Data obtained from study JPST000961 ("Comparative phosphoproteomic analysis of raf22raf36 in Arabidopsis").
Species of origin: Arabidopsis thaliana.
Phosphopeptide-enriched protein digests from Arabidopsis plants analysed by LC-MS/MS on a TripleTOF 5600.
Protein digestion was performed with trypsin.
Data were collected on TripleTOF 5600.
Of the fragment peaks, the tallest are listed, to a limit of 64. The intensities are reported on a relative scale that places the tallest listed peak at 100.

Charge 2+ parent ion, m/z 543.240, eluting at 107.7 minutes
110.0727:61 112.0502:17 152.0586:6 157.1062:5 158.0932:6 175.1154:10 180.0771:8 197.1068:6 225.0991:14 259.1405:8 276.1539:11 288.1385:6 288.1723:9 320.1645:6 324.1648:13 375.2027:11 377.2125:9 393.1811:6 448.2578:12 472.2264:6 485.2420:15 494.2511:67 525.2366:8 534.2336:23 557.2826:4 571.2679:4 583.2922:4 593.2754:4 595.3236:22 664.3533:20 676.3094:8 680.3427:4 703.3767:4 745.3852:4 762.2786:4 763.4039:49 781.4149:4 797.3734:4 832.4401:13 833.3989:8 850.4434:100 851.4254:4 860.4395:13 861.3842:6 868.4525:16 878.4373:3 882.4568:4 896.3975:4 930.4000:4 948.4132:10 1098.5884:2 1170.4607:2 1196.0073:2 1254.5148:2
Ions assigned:
ion	m/z
Imm-H	110.0727
y1-H2O	157.1062
y1-NH3	158.0932
a2	197.1068
b2	225.0991
y2-NH3	259.1405
b3	324.1648
y3	377.2125
b4-H3PO4	393.1811
y4	448.2578
prec-H3PO4++	494.2511
prec-H2O++	534.2336
y5	595.3236
y7-H3PO4	763.4039
y8-H3PO4	850.4434
y7	861.3842
y8-H2O	930.4000
y8	948.4132
Suggested sequence: HSVS(+79.97)FATTR, high, 99%
Molecular formula: C43H69N14O17P; Calculated monoisotopic mass: 1084.4703 Da; Share of listed intensity explained: 62%; Bond coverage: 6 of 8; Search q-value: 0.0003; Measured neutral mass: 1084.465 Da; Order not shown by the fragments: T7-R9